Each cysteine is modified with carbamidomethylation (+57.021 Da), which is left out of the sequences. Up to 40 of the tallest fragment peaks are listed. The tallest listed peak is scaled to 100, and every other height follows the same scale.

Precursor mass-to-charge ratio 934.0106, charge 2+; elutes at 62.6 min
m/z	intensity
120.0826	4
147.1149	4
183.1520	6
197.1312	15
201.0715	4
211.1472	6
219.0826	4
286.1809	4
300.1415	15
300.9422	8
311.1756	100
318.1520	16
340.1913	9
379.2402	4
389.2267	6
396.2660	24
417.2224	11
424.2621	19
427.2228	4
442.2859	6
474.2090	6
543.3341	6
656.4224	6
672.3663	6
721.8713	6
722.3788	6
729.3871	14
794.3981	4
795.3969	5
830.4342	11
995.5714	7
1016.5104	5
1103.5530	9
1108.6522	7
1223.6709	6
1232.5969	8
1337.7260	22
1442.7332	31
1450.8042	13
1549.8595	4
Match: MSVVINDLN(-nh3)EIITGPLR - toss-up
Fragment matches: 442.2859: y4; 543.3341: y5; 656.4224: y6; 995.5714: y9; 1108.6522: y10; 1223.6709: y11; 1337.7260: y12; 1450.8042: y13; 1549.8595: y14; 219.0826: b2; 318.1520: b3; 417.2224: b4; 201.0715: b2-H2O; 300.1415: b3-H2O; 389.2267: a4; 286.1809: int. SVV

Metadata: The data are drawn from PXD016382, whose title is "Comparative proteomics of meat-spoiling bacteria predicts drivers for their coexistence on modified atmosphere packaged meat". The sample: material: bacterial cells; medium: meat simulation medium; time: exponential growth phase. Peptides were generated by digestion with trypsin. How were the spectra acquired? On Q Exactive HF-X, using HCD.